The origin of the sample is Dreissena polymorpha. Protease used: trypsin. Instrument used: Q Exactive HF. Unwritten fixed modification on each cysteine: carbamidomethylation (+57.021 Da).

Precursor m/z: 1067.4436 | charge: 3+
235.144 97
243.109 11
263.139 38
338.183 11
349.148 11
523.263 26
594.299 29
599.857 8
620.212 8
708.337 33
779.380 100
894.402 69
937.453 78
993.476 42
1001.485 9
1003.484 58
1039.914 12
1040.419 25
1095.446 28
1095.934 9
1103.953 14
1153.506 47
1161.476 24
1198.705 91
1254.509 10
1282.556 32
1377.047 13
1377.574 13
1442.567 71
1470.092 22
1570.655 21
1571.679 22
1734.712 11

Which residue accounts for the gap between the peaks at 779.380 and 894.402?
The match is aspartate (D): gap 115.022, residue mass 115.027.

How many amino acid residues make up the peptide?
Residues: 27.

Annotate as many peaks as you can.
235.144 is a2, 243.109 is int(GQG), 263.139 is b2, 338.183 is y2, 349.148 is int(YGQ), 523.263 is y4, 594.299 is y5, 708.337 is y6, 779.380 is y7, 894.402 is y8, 993.476 is y9, 1039.914 is y17 2+, 1040.419 is y17 2+ M+1, 1095.446 is b18-H2O 2+, 1095.934 is b18-NH3 2+, 1103.953 is y18 2+, 1153.506 is y10, 1161.476 is y19 2+, 1254.509 is y20 2+, 1282.556 is y11, 1377.047 is y23 2+, 1442.567 is y12, 1570.655 is y13

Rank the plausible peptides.
VYGQGSTWDQGCQYKCECVDANAGQYR
Certainty: 0.99

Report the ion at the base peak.
m/z 779.380: y7, the last 7 residues (ANAGQYR), charge 1+.